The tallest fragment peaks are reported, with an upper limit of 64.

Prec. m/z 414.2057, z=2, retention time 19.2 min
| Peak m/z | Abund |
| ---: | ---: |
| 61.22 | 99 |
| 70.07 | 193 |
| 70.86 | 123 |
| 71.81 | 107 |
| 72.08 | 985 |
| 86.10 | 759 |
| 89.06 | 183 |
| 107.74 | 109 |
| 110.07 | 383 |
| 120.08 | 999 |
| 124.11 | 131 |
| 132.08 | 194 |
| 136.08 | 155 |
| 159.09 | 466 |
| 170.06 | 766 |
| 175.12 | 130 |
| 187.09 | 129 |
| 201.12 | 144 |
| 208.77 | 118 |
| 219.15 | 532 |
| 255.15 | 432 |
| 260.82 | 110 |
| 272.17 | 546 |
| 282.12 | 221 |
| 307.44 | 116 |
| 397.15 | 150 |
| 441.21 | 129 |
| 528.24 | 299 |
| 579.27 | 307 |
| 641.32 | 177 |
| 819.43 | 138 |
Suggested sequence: WISGHDL
Estimated confidence: 98%
Theoretical neutral mass: 826.3974 Da; Mass error: -0.6 ppm; Intensity explained: 32%; Bond coverage: 3 of 6; Residues the ladder does not order: G4-L7
Assigned peaks: Imm-L/I (86.10) | a2 (272.17) | Imm-W (159.09) | Imm-H (110.07) | y5 (528.24) | internal-SGH (282.12) | y6 (641.32) | y4 (441.21)

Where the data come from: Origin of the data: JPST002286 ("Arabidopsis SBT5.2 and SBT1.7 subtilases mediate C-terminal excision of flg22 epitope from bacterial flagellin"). Sample conditions: organism: Arabidopsis thaliana; strain: Columbia; material: native 2D gel piece of submerged culture medium; genotype: wild type; medium: B5 liquid medium with 1% sucrose; extract: in-gel Lys-C/trypsin digest. The digesting enzyme was trypsin. Note that the data were acquired on Q Exactive with HCD fragmentation.